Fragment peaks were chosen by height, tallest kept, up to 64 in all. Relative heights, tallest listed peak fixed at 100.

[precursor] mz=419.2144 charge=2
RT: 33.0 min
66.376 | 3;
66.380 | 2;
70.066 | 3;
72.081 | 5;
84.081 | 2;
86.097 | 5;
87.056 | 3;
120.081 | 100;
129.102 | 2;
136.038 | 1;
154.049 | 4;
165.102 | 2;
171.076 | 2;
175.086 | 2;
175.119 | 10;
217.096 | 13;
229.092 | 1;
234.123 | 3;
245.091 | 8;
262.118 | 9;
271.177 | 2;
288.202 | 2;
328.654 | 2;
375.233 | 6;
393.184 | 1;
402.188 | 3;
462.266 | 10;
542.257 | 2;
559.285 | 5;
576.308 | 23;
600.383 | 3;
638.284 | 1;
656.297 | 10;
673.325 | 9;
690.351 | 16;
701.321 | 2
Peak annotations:
175.119 → y1 +R
288.202 → y2 +L
375.233 → y3 +S
462.266 → y4 +S
576.308 → y5 +N
690.351 → y6 +N
262.118 → b2 +FN
271.177 → y2-17
559.285 → y5-17
673.325 → y6-17
245.091 → b2-17
234.123 → a2
229.092 → internal NN
86.097 → imm(L/I)
87.056 → imm(N)
120.081 → imm(F)
Possible identities:
  FNNSSLR	99%
Mods: none | Formula: C35H56N12O12 | Theoretical neutral mass: 836.4141 Da | Error: +0.2 ppm | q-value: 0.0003 | Source protein: Protein Hook homolog 3 (Hook3, Q8BUK6) | Neutral mass: 836.414 Da | Stretches of unproven order: none

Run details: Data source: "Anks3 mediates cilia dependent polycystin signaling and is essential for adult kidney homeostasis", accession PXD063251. This one is from Mus musculus. Experimental condition: strain: Pkd1 flox/flox; Pax8rtTA; TetOCre; material: primary kidney cell culture; extract: anti-Anks3 immunoprecipitate, 75 kDa gel band. The digesting enzyme was trypsin. The instrument used was Q Exactive Plus.